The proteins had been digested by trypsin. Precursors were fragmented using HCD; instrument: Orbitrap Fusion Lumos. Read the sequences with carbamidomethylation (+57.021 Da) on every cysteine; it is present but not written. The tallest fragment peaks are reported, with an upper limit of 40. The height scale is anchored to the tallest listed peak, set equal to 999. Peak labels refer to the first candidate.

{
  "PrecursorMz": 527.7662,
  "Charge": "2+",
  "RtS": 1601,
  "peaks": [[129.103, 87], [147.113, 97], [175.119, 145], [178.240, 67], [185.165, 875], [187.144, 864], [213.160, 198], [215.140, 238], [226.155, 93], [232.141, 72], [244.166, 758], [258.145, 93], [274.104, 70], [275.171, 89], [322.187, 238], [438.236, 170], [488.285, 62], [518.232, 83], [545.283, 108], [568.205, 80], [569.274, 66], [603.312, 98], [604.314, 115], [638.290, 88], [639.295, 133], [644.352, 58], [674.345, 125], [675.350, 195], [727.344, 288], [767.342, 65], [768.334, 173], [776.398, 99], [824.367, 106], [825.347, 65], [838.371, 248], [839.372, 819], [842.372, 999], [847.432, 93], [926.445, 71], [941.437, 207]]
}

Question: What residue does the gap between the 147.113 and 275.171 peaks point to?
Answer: The peaks are 128.058 apart, matching glutamine (Q) with residue mass 128.059.

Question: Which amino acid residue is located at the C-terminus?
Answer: Lysine [K].

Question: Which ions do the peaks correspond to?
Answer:
m/z 129.103: y1-H2O
m/z 147.113: y1
m/z 185.165: a2
m/z 213.160: b2
m/z 258.145: y2-NH3
m/z 274.104: internal-DGT
m/z 275.171: y2
m/z 438.236: y3
m/z 569.274: y4
m/z 727.344: y6
m/z 824.367: y7-H2O
m/z 825.347: y7-NH3
m/z 842.372: y7
m/z 941.437: y8

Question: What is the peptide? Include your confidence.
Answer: LVDGTMYQK
Estimated confidence: 99%

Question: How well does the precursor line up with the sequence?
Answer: Calc. m/z 527.7655, error +1.3 ppm.

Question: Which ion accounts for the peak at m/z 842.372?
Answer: The peak at m/z 842.372 is assigned to y7, which represents the last 7 residues (DGTMYQK), charge 1+.